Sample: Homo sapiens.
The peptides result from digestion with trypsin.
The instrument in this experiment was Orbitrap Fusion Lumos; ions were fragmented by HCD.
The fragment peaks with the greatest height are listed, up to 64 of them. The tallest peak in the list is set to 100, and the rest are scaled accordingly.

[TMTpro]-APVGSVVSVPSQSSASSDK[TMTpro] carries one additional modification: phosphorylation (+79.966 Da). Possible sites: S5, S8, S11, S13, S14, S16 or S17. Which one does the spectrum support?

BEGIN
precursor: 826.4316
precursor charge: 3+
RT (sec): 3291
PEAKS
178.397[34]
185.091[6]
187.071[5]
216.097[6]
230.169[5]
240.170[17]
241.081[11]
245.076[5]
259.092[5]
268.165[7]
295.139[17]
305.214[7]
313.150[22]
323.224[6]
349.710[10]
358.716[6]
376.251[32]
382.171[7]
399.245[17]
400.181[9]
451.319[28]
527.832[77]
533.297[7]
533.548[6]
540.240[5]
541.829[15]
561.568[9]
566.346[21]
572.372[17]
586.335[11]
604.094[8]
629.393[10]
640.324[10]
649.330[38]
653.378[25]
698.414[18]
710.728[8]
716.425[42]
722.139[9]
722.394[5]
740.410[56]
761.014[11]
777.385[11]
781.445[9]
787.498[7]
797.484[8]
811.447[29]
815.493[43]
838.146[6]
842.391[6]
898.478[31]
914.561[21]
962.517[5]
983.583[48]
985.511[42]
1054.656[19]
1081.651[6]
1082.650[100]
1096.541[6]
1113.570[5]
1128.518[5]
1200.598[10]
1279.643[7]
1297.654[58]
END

Fits S8, not S5: b5 at 716.425, b6 at 815.493 and b7 at 914.561. Compatible with y10²⁺ at 649.330, y9 at 1200.598 and y10 at 1297.654: S8. Not compatible: S11. Compatible with y10²⁺ at 649.330, y7 at 985.511 and y10 at 1297.654: S8. Not compatible: S13. The residue carrying it is S8: [TMTpro]-APVGSVVS[Phospho]VPSQSSASSDK[TMTpro].

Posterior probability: 99%
Annotated peaks: 451.319 (y1), 566.346 (y2), 653.378 (y3), 740.410 (y4), 811.447 (y5), 898.478 (y6), 985.511 (y7), 1113.570 (y8), 1200.598 (y9), 1297.654 (y10), 649.330 (y10²⁺), 376.251 (b1), 572.372 (b3), 629.393 (b4), 716.425 (b5), 815.493 (b6), 914.561 (b7), 722.394 (y4-H2O), 1096.541 (y8-NH3), 1279.643 (y10-H2O), 640.324 (y10-H2O²⁺), 698.414 (b5-H2O), 797.484 (b6-H2O), 983.583 (b8-H3PO4), 1082.650 (b9-H3PO4), 787.498 (a6), 185.091 (PS internal), 216.097 (SQ internal), 295.139 (PSQ-H2O internal), 313.150 (PSQ internal), 400.181 (PSQS internal), 305.214 (intact tag)